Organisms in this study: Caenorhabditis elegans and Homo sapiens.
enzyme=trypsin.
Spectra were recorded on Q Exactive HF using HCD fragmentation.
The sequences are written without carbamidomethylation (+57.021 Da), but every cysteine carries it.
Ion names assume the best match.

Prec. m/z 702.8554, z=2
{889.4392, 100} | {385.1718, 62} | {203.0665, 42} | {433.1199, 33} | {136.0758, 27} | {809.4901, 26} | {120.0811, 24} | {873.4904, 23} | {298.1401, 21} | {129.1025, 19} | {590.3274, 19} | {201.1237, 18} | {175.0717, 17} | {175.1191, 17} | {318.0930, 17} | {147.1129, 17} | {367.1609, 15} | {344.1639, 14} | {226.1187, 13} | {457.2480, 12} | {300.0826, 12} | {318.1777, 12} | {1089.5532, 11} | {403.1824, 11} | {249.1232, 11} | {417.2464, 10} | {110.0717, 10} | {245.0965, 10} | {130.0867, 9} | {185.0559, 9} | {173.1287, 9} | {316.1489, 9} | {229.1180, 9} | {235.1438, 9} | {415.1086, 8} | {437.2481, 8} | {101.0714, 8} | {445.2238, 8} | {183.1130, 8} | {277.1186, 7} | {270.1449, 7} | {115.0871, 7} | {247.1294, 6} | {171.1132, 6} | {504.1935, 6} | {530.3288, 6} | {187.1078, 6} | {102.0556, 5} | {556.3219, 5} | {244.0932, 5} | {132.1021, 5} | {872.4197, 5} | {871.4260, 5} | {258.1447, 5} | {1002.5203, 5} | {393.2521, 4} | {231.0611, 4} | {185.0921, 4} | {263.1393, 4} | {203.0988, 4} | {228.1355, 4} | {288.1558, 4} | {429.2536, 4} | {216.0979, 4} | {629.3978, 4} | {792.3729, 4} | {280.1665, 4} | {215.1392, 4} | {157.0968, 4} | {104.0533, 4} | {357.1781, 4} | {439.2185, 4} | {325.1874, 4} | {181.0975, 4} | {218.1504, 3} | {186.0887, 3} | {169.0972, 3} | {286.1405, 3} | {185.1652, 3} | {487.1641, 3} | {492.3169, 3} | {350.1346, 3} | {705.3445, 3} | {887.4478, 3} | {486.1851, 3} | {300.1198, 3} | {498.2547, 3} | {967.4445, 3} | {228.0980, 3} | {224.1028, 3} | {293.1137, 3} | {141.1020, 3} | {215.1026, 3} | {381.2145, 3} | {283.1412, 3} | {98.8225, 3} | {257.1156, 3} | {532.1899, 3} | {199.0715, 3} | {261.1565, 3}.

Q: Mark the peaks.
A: 175.12 = y1 +R | 590.33 = y6 | 705.34 = y7 +D | 889.44 = y9 +PS | 445.22 = y9^2 | 1002.52 = y10 +I | 1089.55 = y11 +S | 203.07 = b2 +DS | 316.15 = b3 +I | 403.18 = b4 +S | 871.43 = y9-18 | 872.42 = y9-17 | 185.06 = b2-18 | 298.14 = b3-18 | 385.17 = b4-18 | 498.25 = b5-18 | 175.07 = a2 | 288.16 = a3 | 216.10 = int(SGA) | 300.12 = int(PSD)

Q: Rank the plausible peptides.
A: DSISIPSDSGASLR - 0.99